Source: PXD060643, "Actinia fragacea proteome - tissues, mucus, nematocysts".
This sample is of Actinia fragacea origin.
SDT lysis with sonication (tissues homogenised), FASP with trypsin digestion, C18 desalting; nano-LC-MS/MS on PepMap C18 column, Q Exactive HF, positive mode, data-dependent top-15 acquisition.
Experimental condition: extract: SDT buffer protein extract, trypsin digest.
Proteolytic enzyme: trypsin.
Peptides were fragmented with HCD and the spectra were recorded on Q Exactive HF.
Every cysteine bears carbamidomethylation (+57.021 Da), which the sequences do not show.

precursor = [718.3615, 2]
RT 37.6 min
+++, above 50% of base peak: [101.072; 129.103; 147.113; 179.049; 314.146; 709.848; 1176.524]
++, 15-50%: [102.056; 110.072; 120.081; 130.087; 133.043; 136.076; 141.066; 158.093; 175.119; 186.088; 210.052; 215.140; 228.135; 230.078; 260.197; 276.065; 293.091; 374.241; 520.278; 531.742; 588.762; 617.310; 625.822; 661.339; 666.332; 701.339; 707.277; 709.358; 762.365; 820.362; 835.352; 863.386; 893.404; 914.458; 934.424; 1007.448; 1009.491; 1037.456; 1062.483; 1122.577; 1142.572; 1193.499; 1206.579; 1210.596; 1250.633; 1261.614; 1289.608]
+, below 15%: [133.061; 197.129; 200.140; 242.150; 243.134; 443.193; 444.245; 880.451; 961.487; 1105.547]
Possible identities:
1. NAQLEQEVQNLK plus a sodium ion in place of a proton (+21.982 Da), site not determined (prob. 0.90)
Source protein: Major antigen-like (LOC116302485, A0A6P8ILG1) | Neutral mass: 1434.708 Da
Explained peaks: 147.113 -> y1, 260.197 -> y2, 374.241 -> y3, 1009.491 -> y8, 1122.577 -> y9, 1250.633 -> y10, 625.822 -> y10^2, 661.339 -> y11^2, 186.088 -> b2, 314.146 -> b3, 835.352 -> b7, 934.424 -> b8, 1062.483 -> b9, 1176.524 -> b10, 1289.608 -> b11, 129.103 -> y1-H2O, 130.087 -> y1-NH3, 1105.547 -> y9-NH3, 617.310 -> y10-NH3^2, 158.093 -> a2, 1261.614 -> a11, 709.358 -> precursor-H2O^2, 709.848 -> precursor-NH3^2, 200.140 -> internal-VQ-CO, 228.135 -> internal-VQ, 242.150 -> internal-QL, 101.072 -> immonium Q, 102.056 -> immonium E